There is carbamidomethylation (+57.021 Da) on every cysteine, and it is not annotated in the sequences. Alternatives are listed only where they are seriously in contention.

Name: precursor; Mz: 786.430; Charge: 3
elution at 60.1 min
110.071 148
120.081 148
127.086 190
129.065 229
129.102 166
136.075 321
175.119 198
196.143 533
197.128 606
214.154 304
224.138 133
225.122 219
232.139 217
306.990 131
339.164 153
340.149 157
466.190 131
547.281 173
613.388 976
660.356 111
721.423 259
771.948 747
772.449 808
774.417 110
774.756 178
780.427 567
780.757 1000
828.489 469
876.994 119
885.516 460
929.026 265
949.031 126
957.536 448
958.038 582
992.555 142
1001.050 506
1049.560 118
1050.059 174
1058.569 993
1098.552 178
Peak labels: y1 +R (175.119) | y10²⁺ (613.388) | y12²⁺ +TD (721.423) | y13²⁺ +T (771.948) | y14²⁺ +L (828.489) | y15²⁺ +N (885.516) | y16²⁺ +S (929.026) | y17²⁺ +G (957.536) | y18²⁺ +S (1001.050) | y19²⁺ +D (1058.569) | y15-NH3²⁺ (876.994) | y17-NH3²⁺ (949.031) | y19-H2O²⁺ (1049.560) | y19-NH3²⁺ (1050.059) | b2-H2O (224.138) | b2-NH3 (225.122) | b3-H2O (339.164) | b3-NH3 (340.149) | a2 (214.154) | precursor-H2O³⁺ (780.427) | precursor-NH3³⁺ (780.757) | y13²⁺ 13C (772.449) | y17²⁺ 13C (958.038)
Candidate peptides:
#1 QIDSGSNLTTDLIVQRIITNR, probability 0.99
Mods: none | Explained intensity: 72% | Protein match: Ethanolamine-phosphate cytidylyltransferase (PCYT2, Q99447) | Residues: 333-353 | Order not fixed by the main ion series: Q1-I2, T10-D11, L12-N20

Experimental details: Taxonomy: Homo sapiens. The proteins were cleaved with trypsin. Fragmented by HCD.